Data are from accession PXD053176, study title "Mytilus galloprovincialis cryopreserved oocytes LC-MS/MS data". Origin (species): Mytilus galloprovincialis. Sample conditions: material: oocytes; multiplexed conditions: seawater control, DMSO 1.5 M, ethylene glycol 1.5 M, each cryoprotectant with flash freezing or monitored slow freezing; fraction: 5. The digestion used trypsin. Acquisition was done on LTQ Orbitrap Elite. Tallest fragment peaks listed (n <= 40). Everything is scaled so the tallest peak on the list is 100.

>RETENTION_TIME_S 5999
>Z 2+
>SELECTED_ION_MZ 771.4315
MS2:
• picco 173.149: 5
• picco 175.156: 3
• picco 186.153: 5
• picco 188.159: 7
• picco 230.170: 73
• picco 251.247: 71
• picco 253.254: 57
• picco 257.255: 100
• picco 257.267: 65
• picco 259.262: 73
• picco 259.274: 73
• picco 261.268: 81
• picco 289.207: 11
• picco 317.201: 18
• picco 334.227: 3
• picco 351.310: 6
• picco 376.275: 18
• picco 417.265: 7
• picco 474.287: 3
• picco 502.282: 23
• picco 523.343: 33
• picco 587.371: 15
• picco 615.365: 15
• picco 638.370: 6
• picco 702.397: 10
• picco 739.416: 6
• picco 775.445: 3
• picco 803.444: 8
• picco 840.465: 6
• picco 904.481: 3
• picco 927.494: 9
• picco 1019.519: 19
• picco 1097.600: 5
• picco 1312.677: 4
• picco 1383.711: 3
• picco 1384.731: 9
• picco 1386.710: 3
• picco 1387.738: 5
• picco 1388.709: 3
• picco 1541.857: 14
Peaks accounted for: whole tag at 230.170, a1 at 289.207, b1 at 317.201, y1 at 376.275, a2 at 417.265, a3 at 474.287, b3 at 502.282, y2 at 523.343, a4 at 587.371, b4 at 615.365, y3 at 638.370, b5 at 702.397, y4 at 739.416, a6 at 775.445, b6 at 803.444, y5 at 840.465, y6 at 927.494, b8 at 1019.519, y8 at 1097.600, precursor at 1541.857
Plausible peptides: {"[TMT6plex]-SQGLSTTDFK[TMT6plex]": "99%"}
Modified residues: a TMT 6/10/11-plex tag on the N-terminus and a TMT 6/10/11-plex tag on K10
Calculated mass: 1540.8503 Da
Error: -1.2 ppm
Intensity explained: 34%
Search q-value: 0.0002
Protein match: Contactin associated protein-like 2 (MGAL_10B056265, A0A8B6CA87)
Location: 111-120
Taxon: Mytilus galloprovincialis
Observed mass: 1540.848 Da